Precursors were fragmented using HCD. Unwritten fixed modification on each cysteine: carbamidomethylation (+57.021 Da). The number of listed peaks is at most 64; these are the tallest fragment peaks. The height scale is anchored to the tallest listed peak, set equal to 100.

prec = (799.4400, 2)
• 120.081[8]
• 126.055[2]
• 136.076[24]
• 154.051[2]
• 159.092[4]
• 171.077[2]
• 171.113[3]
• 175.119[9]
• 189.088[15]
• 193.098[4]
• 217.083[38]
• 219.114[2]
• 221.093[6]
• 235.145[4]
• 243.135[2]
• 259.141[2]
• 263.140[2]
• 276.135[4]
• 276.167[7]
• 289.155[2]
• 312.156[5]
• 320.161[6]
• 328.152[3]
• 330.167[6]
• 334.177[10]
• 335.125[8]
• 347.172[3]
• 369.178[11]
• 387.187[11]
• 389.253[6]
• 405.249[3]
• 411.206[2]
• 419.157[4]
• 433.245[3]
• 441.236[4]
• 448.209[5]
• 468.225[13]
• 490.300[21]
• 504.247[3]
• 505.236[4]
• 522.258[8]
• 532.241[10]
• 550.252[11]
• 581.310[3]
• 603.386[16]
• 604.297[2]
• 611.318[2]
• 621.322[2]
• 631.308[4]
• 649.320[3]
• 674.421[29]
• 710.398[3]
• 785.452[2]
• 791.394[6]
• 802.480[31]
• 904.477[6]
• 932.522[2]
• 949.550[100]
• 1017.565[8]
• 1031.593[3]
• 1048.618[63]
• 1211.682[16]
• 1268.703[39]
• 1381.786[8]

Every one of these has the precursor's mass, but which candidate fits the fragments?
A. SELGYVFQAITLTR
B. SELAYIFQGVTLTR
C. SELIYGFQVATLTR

Which one? A, SELGYVFQAITLTR.

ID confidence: 90%
Fragment assignments:
- 175.119: y1
- 276.167: y2
- 389.253: y3
- 490.300: y4
- 603.386: y5
- 674.421: y6
- 802.480: y7
- 949.550: y8
- 1048.618: y9
- 1211.682: y10
- 1268.703: y11
- 1381.786: y12
- 217.083: b2
- 330.167: b3
- 387.187: b4
- 550.252: b5
- 649.320: b6
- 259.141: y2-NH3
- 785.452: y7-NH3
- 932.522: y8-NH3
- 1031.593: y9-NH3
- 312.156: b3-H2O
- 369.178: b4-H2O
- 532.241: b5-H2O
- 631.308: b6-H2O
- 189.088: a2
- 522.258: a5
- 621.322: a6
- 171.113: internal-LG
- 193.098: internal-GY-CO
- 221.093: internal-GY
- 235.145: internal-YV-CO
- 243.135: internal-EL
- 263.140: internal-YV
- 276.135: internal-FQ
- 320.161: internal-GYV
- 334.177: internal-LGY
- 347.172: internal-FQA
- 433.245: internal-LGYV
- 120.081: imm F
- 136.076: imm Y